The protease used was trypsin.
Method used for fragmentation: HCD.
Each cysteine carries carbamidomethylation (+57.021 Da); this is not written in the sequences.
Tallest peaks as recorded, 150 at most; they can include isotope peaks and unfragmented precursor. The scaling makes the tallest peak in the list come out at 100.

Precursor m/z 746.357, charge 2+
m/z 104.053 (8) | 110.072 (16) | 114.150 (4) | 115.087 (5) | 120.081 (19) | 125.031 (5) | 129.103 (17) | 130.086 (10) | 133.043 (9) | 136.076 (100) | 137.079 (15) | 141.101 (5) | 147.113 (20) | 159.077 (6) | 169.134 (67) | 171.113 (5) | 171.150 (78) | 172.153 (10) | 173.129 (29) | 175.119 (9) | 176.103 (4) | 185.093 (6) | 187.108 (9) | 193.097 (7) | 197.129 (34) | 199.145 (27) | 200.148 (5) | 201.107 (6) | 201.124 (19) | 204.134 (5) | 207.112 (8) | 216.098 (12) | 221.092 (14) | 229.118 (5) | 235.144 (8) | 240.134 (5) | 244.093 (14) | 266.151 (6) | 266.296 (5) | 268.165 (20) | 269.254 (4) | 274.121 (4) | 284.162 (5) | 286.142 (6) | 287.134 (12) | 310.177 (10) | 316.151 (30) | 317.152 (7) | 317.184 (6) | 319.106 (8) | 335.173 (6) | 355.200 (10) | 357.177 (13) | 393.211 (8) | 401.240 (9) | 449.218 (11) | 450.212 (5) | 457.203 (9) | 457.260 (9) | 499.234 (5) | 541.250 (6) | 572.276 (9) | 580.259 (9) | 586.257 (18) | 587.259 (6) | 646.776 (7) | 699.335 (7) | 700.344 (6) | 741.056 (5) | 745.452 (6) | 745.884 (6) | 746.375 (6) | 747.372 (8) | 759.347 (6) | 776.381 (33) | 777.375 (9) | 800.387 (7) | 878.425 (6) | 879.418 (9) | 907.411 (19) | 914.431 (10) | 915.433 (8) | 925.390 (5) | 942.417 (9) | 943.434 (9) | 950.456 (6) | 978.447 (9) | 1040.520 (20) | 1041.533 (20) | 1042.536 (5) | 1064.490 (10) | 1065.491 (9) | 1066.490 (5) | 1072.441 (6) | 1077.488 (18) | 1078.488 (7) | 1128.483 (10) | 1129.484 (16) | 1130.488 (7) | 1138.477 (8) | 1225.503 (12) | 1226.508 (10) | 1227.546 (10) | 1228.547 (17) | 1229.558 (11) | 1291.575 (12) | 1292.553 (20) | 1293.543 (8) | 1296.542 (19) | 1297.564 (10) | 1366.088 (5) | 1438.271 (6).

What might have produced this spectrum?
SLDVYNEVDQGPR 99%

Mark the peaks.
imm Y 136.08, imm Y isotope 137.08, a2 173.13, y1 175.12, b2 201.12, b3 316.15, b3 isotope 317.15, y4 457.26, y5 572.28, y7 800.39, y8 914.43, y8 isotope 915.43, y9 1077.49, y9 isotope 1078.49, y11 1291.58

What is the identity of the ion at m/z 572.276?
m/z 572.276 corresponds to y5, i.e. the last 5 residues (DQGPR), charge 1+.

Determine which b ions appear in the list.
b2 and b3.